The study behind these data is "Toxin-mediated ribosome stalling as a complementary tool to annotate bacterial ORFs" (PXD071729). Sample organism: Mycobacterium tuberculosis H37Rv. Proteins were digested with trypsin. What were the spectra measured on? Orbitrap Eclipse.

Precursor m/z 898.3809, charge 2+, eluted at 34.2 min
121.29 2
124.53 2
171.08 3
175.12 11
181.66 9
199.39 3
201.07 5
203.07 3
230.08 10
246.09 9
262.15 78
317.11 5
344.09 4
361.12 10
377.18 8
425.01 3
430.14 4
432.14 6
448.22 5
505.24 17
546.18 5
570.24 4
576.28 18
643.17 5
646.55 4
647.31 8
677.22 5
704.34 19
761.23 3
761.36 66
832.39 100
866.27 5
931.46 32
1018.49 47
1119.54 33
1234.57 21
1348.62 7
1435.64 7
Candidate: MNDSNDTSVAGGAAGADSR, almost certain
Bond coverage: 17 of 18
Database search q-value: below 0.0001
Protein: LexA repressor (lexA, P9WHR7)
Location: 1-19
Observed mass: 1794.747 Da
Interpreted peaks:
| m/z | ion |
|---|---|
| 175.12 | y1 |
| 203.07 | int DS |
| 230.08 | int ND |
| 246.09 | b2 |
| 262.15 | y2 |
| 317.11 | int NDS |
| 344.09 | b3-NH3 |
| 361.12 | b3 |
| 377.18 | y3 |
| 430.14 | b4-H2O |
| 432.14 | int DSND |
| 448.22 | y4 |
| 505.24 | y5 |
| 576.28 | y6 |
| 647.31 | y7 |
| 677.22 | b6 |
| 704.34 | y8 |
| 761.36 | y9 |
| 832.39 | y10 |
| 931.46 | y11 |
| 1018.49 | y12 |
| 1119.54 | y13 |
| 1234.57 | y14 |
| 1348.62 | y15 |
| 1435.64 | y16 |